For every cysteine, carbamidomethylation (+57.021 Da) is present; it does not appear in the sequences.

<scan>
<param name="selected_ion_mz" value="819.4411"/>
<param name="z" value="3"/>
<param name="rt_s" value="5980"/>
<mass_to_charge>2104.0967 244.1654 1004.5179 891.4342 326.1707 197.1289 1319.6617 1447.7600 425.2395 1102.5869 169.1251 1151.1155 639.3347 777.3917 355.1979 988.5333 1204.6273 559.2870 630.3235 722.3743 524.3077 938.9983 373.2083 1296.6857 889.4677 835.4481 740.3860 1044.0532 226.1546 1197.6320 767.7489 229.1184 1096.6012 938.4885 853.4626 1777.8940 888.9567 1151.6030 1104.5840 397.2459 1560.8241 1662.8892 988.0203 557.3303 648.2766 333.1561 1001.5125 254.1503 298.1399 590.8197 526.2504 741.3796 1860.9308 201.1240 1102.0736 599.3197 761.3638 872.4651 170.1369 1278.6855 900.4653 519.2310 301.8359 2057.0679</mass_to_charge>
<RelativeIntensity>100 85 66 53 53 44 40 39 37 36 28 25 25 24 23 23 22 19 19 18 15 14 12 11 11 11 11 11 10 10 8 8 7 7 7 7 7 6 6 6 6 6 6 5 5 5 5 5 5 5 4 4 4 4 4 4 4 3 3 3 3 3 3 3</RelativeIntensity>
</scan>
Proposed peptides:
* GVPVEVVDTIKDTVINFAWEPK (0.99)
Modifications: none | Calculated mass: 2455.2999 Da | Explained intensity: 71% | Bonds covered: 16 of 21 | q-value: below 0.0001 | From protein: Eukaryotic translation initiation factor 3 subunit B (PRT1, A0A8S9A3D2) | Position in protein: 431-452 | Protein's organism: Sordaria macrospora | Observed mass: 2455.301 Da
Ion assignments:
197.1289 int. VP
201.1240 int. TV
226.1546 a3
229.1184 int. VE
244.1654 y2
254.1503 b3
326.1707 int. PVE
333.1561 int. NFA
355.1979 y3-H2O
373.2083 y3
425.2395 int. VPVE
519.2310 int. NFAW
524.3077 int. PVEVV
559.2870 y4
630.3235 y5
639.3347 int. PVEVVD
777.3917 y6
888.9567 y15++
891.4342 y7
938.4885 y16++
938.9983 y16++ iso1
988.0203 y17++
1004.5179 y8
1102.0736 y19++
1204.6273 y10
1319.6617 y11
1447.7600 y12
1560.8241 y13
1662.8892 b16-NH3
2104.0967 y18

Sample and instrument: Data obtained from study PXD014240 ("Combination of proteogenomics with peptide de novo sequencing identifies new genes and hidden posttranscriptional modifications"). The sample comes from Sordaria macrospora. Sample details: strain: R19027 (wild type); genotype: wild type; genome: PRJNA391581; material: mycelium; time: 7 days; medium: BMM liquid medium; method: trypsin digestion, pH 8. The digestion used trypsin.